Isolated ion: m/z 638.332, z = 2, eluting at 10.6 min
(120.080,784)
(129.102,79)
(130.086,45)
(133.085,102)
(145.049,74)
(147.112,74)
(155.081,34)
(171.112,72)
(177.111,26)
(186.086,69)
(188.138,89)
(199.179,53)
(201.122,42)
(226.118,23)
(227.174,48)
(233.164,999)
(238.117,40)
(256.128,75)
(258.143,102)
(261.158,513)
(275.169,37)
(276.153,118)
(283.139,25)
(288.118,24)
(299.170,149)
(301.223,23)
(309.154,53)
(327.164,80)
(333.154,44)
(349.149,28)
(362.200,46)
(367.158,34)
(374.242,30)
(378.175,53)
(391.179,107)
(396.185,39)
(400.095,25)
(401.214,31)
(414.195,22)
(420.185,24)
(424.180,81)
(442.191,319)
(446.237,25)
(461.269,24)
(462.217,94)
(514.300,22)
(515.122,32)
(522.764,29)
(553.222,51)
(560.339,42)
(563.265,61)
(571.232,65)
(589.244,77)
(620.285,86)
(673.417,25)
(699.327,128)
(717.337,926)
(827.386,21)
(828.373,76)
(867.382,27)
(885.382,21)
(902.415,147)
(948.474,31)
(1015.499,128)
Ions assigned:
mz,ion
233.164,a2
717.337,y7
120.080,immonium F
261.158,b2
442.191,int. PGTAD
299.170,int. LGQ
902.415,y9
699.327,y7-H2O
1015.499,y10
276.153,y2
391.179,y3
258.143,y2-H2O
462.217,y4
620.285,y6
327.164,int. PGTA
129.102,y1-H2O
828.373,y8-NH3
256.128,int. PGT
147.112,y1
171.112,int. LG
186.086,int. GQ
571.232,int. PGTADE
563.265,y5
199.179,int. LL-CO
227.174,int. LL
130.086,y1-NH3
238.117,int. PGT-H2O
155.081,int. PG
374.242,b3
283.139,int. GQP
288.118,int. TAD
226.118,int. QP
414.195,y8-H2O²⁺
885.382,y9-NH3
827.386,y8-H2O
Leading candidate: FLLGQPGTADEK
ID confidence: 0.99
Modifications: none
Formula: C57H90N14O19
Monoisotopic mass: 1274.6507 Da
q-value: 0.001
Peptide ends: one end was not made by the enzyme
Residues whose order the peaks leave open: F1-L2, G4-Q5

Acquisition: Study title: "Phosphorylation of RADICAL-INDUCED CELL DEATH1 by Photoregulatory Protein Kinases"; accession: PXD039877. Species: Arabidopsis thaliana. The sample: material: recombinant GST-RCD1 protein; treatment: in vitro kinase assay with GST-PPK2; extract: TiO2 phosphopeptide enrichment. Protease used: trypsin. Acquisition: HCD on Q Exactive HF.